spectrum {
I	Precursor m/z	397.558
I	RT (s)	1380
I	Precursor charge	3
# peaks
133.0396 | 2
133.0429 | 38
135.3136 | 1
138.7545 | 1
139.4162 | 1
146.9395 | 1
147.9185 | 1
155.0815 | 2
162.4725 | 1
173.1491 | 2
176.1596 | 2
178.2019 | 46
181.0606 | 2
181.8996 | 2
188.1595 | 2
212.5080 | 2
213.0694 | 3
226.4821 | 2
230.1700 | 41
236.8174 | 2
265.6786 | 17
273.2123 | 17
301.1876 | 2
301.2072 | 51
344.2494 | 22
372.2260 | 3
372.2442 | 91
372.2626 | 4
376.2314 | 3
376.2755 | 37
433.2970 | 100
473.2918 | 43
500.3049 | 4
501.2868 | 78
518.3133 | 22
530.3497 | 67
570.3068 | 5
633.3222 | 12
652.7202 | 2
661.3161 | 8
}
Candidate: [+229.1629]-AAEC[+57.0215]PGK[+229.1629]
Estimated confidence: firm, 99%
Next best: none close
Modifications: a TMT 6/10/11-plex tag on the N-terminus, carbamidomethylation on C4 and a TMT 6/10/11-plex tag on K7; Calculated mass: 1189.6531 Da; Explained intensity: 84%; Cleavages seen: 6 of 6; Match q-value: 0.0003; Taxon: Mus musculus; Order not fixed by the main ion series: none
Annotation: 133.0429 is imm. C(cam), 155.0815 is int(PG), 230.1700 is intact tag, 265.6786 is y3^2, 273.2123 is a1, 301.2072 is b1, 344.2494 is a2, 372.2442 is b2, 376.2755 is y1, 433.2970 is y2, 473.2918 is a3, 501.2868 is b3, 530.3497 is y3, 633.3222 is a4, 661.3161 is b4

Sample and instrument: Sample source (organism): Mus musculus. The sample: run type: fraction series; material: liver; genotype: Hlcs floxed; time: 24 h fasted; tmt mix: eGFP-injected control and iCre-injected Hlcs liver knockout; fraction: 17. The proteins were cleaved with trypsin. Spectra from Orbitrap Fusion Lumos, fragmentation method HCD.